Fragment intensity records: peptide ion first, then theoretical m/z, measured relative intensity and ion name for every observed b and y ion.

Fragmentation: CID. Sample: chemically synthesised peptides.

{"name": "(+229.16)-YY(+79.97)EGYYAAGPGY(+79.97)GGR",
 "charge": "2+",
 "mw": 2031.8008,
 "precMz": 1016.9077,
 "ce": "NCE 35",
 "mass_to_charge": [289.162,393.234,532.192,589.213,606.248,636.263,686.266,699.280,743.287,765.306,814.324,820.795,822.327,885.361,985.391,1048.425,1148.454,1211.488,1219.491,1268.510,1290.528,1347.550,1397.552,1444.602,1501.624,1640.582,1744.653,1858.696],
 "ab": [1,7,6,7,5,7,43,1,66,23,48,4,13,50,100,24,44,11,53,29,62,30,2,4,5,5,5,6],
 "label": ["y3","b1","y4","y5","y11 2+","b2","y6","y13 2+","y7","b3","y8","y14 2+","b4","y9","b5","y10","b6","y11","b7","y12","b8","b9","y13","b10","b11","y14","b12","b14"]}

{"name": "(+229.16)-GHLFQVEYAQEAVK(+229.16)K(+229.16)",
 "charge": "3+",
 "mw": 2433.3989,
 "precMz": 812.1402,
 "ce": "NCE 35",
 "mass_to_charge": [376.276,406.734,416.805,424.251,452.323,520.790,537.335,580.874,602.322,684.403,697.924,733.534,762.445,766.391,832.602,876.009,903.639,911.530,949.543,1006.085,1030.073,1032.682,1040.573,1160.740,1394.841,1402.732],
 "ab": [100,40,20,40,40,40,40,20,20,40,40,100,40,20,20,40,40,20,60,60,60,40,40,20,20,20],
 "label": ["y1","b5 2+","y3 2+","b2","y4 2+","b7 2+","b3","y6 2+","b8 2+","b4","y8 2+","y2","y9 2+","b11 2+","y3","y11 2+","y4","b6","y12 2+","y13 2+","b14 2+","y5","b7","y6","y8","b10"]}

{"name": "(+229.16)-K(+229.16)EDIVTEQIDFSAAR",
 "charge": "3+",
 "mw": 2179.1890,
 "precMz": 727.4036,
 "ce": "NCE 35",
 "mass_to_charge": [294.218,358.739,404.225,416.252,472.794,522.329,551.294,572.853,587.428,637.374,666.321,675.357,701.403,716.471,757.945,779.405,815.459,831.498,888.993,907.463,932.509,944.582,968.027,1003.546,1036.506,1043.650,1137.553,1144.698,1236.622,1273.740,1349.706,1464.733],
 "ab": [2,9,4,100,20,26,58,12,2,33,24,2,50,1,12,18,46,7,10,16,4,6,2,8,10,8,21,2,7,2,17,2],
 "label": ["b1 2+","b2 2+","y4","b3 2+","b4 2+","b5 2+","y5","b6 2+","b1","b7 2+","y6","y12 2+","b8 2+","b2","b9 2+","y7","b10 2+","b3","b11 2+","y8","b12 2+","b4","b13 2+","b14 2+","y9","b5","y10","b6","y11","b7","y12","y13"]}

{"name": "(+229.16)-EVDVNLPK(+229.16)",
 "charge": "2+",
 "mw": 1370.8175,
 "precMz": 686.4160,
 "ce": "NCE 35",
 "mass_to_charge": [359.213,376.276,458.281,473.328,573.308,586.413,672.377,700.456,786.419,799.524,899.504,914.551,996.556,1013.619],
 "ab": [21,10,11,100,97,14,17,17,46,67,59,20,2,20],
 "label": ["b1","y1","b2","y2","b3","y3","b4","y4","b5","y5","b6","y6","b7","y7"]}